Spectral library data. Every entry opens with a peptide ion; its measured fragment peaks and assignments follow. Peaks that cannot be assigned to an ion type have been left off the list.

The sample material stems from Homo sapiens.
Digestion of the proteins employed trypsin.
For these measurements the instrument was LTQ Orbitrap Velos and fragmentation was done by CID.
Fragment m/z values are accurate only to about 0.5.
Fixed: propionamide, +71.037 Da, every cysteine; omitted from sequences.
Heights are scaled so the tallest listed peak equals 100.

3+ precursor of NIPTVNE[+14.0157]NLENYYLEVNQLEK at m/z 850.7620
-----
389.09(3) "y3"
507.25(3) "b5-H2O"
517.19(3) "y4"
525.21(3) "b5"
568.33(3) "y9^2"
614.29(2) "y5-NH3"
631.33(29) "y5"
632.34(6) "y5 iso1"
707.06(2) "y11^2"
708.49(22) "b12^2"
713.41(2) "y6-NH3"
730.42(18) "y6"
731.42(4) "y6 iso1"
782.43(4) "b7"
790.06(16) "b13^2"
841.45(3) "y7-H2O"
859.45(15) "y7"
860.47(6) "y7 iso1"
911.10(21) "b15^2"
960.71(19) "b16^2"
972.56(24) "y8"
973.56(7) "y8 iso1"
1009.58(5) "b9"
1081.79(10) "b18^2"
1135.61(9) "y9"
1136.60(4) "y9 iso1"
1138.33(31) "b19^2"
1162.35(100) "y19^2"
1202.85(17) "b20^2"
1252.55(7) "b11"
1253.63(3) "b11 iso1"
1415.62(13) "b12"
1416.64(7) "b12 iso1"
1578.65(5) "b13"
1579.75(4) "b13 iso1"
1691.75(2) "b14"
-----
Probability: 85%